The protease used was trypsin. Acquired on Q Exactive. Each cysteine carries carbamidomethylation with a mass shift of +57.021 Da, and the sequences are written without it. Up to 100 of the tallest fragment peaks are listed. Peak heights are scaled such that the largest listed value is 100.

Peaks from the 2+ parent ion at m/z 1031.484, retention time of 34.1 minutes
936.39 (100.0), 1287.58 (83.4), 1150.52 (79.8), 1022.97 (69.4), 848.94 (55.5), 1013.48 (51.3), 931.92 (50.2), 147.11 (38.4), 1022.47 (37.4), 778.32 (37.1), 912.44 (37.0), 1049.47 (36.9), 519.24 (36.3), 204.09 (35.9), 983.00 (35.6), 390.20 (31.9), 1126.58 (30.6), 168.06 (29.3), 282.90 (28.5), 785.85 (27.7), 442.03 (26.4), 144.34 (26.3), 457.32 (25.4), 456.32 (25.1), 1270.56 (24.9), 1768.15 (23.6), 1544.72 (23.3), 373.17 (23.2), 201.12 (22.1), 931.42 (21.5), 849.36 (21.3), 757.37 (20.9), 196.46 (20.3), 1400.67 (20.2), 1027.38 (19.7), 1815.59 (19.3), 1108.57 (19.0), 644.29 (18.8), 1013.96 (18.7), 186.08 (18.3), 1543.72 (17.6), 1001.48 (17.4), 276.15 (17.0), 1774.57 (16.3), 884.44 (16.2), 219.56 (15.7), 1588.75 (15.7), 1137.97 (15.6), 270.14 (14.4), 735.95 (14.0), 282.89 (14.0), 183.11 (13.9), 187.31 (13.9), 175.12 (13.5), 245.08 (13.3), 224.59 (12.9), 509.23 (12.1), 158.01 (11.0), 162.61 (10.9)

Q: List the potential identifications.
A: VTSGESTLHTISASGDENEK
Posterior probability: 0.99

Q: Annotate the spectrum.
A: 147.11 -> y1+; 183.11 -> b2-H2O+; 201.12 -> b2+; 245.08 -> int DE; 270.14 -> b3-H2O+; 276.15 -> y2+; 373.17 -> y3-NH3+; 390.20 -> y3+; 519.24 -> y4+; 644.29 -> y12++; 757.37 -> b8-H2O+; 778.32 -> y7+; 849.36 -> y8+; 884.44 -> a9+; 912.44 -> b9+; 931.42 -> y18++; 936.39 -> y9+; 1013.48 -> b10+; 1022.47 -> precursor-H2O++; 1022.97 -> precursor-NH3++; 1049.47 -> y10+; 1108.57 -> b11-H2O+; 1126.58 -> b11+; 1150.52 -> y11+; 1270.56 -> y12-NH3+; 1287.58 -> y12+; 1400.67 -> y13+; 1543.72 -> b16+; 1544.72 -> b16+ 13C; 1588.75 -> y15+

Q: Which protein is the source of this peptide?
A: Proteoglycan 4-like (LOC115566136, A0A671XEP0), residues 551 to 570.

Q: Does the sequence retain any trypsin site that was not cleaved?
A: None present.

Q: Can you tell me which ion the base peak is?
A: m/z 936.39 represents y9+, namely the last 9 residues (SASGDENEK), charge 1+.